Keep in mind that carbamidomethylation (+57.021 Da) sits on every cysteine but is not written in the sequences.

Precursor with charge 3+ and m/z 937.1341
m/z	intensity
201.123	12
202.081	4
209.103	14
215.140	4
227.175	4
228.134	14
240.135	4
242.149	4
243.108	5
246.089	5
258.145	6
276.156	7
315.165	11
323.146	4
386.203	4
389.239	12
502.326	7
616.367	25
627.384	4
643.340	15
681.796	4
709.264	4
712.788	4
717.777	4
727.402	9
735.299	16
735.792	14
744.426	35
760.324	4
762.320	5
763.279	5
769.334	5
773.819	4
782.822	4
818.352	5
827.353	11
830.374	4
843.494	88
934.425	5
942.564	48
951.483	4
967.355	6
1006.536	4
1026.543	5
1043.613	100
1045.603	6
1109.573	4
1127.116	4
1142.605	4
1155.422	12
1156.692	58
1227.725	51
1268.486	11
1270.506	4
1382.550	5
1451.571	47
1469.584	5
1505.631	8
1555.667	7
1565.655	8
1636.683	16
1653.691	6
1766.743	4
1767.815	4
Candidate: GMGFCSDREDINSLALTVVQNLLEK
Chance of being right: 0.99
PTMs: only the fixed ones; Calculated mass: 2808.3786 Da; Precursor error: +0.7 ppm; Bond coverage: 15 of 24; From protein: Hydroxymethylglutaryl-CoA synthase (NEMVEDRAFT_v1g120697, A7SJQ1); Position in protein: 54-78; Species: Nematostella vectensis; Observed mass: 2808.380 Da; Residues the ladder does not order: G1-G3, F4-D10, E24-K25
What each peak is: 201.12 int. SL, 202.08 int. NS, 215.14 int. LT, 227.18 int. LL, 228.13 int. IN, 243.11 int. QN, 246.09 b3, 258.15 y2-H2O, 276.16 y2, 315.17 int. INS, 386.20 int. NSLA, 389.24 y3, 502.33 y4, 616.37 y5, 727.40 y6-NH3, 735.30 b13²⁺, 744.43 y6, 782.82 b14-H2O²⁺, 818.35 b15-H2O²⁺, 827.35 b15²⁺, 843.49 y7, 934.43 b17²⁺, 942.56 y8, 1043.61 y9, 1155.42 b10, 1156.69 y10, 1227.73 y11, 1268.49 b11, 1382.55 b12, 1451.57 b13-H2O, 1469.58 b13, 1565.66 b14-NH3, 1636.68 b15-NH3, 1653.69 b15

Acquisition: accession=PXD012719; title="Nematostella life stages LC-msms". The sample material stems from Nematostella vectensis. The protein sample was treated with trypsin for digestion. MS used: Q Exactive. Fragment m/z values are singly charged equivalents where a charge could be assigned, and as recorded otherwise.